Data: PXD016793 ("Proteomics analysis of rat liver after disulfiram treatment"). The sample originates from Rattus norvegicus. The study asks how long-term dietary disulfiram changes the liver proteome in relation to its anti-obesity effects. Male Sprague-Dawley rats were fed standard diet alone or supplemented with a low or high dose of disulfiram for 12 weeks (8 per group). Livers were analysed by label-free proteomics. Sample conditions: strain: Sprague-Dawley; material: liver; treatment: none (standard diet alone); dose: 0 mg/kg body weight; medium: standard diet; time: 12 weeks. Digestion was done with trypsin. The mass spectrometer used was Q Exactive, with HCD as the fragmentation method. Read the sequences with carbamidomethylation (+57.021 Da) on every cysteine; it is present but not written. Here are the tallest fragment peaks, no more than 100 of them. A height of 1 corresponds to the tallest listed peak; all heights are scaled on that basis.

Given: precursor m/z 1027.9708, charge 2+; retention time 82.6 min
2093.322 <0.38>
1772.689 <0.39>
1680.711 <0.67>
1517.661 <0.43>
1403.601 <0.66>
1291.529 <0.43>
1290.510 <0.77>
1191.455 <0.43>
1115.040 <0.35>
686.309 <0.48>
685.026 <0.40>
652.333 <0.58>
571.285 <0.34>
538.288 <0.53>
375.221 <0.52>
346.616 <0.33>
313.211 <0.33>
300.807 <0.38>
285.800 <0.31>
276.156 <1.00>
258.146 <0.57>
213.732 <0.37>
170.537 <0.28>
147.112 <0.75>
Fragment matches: 147.112 = y1+; 258.146 = y2-H2O+; 276.156 = y2+; 375.221 = y3+; 538.288 = y4+; 571.285 = b5+; 652.333 = y5+; 686.309 = b6+; 1191.455 = b10+; 1290.510 = b11+; 1403.601 = b12+; 1517.661 = b13+; 1680.711 = b14+
Rank 1: LRGEDDESECVINYVEK
Chance of being right: 99%
Elemental formula: C85H135N23O34S
Calculated monoisotopic mass: 2053.9262 Da
Error: +0.4 ppm
Matched intensity: 66%
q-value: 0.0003
Precursor neutral mass: 2053.927 Da